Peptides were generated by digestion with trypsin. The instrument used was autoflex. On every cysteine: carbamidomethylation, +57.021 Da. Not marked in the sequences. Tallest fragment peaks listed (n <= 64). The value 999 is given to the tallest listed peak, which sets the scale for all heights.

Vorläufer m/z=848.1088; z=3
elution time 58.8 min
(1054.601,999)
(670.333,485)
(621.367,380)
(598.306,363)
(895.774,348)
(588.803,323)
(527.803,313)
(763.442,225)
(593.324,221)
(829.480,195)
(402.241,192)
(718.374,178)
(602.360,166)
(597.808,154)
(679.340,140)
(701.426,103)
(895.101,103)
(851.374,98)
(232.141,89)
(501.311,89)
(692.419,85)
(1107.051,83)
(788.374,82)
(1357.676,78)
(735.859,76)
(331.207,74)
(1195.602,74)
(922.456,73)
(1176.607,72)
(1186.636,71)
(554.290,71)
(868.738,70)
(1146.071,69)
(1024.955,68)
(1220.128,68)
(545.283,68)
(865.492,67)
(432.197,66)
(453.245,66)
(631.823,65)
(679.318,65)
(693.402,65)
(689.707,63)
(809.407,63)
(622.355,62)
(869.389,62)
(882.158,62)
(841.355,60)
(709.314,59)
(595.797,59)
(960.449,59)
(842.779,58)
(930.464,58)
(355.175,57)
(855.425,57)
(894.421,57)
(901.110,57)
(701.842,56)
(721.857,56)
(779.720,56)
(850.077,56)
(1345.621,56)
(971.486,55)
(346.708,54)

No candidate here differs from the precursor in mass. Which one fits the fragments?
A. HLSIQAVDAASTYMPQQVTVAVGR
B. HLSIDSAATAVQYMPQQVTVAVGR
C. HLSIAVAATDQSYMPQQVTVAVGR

HLSIAVAATDQSYMPQQVTVAVGR, choice C. The b and y ion matches total 13 for A, 13 for B and 19 for C.

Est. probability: 99%
Annotated peaks: 232.14 y2; 331.21 y3; 346.71 b7++; 402.24 y4; 453.25 int PQQV; 501.31 y5; 527.80 y10++; 545.28 b11-H2O++; 554.29 b11++; 588.80 b12-H2O++; 593.32 y11++; 597.81 b12++; 602.36 y6; 621.37 b6; 670.33 b13-H2O++; 679.34 b13++; 692.42 b7; 701.43 y7; 718.37 y13++; 735.86 b14-H2O++; 763.44 b8; 829.48 y8; 1054.60 y10; 1176.61 b12-H2O; 1357.68 b13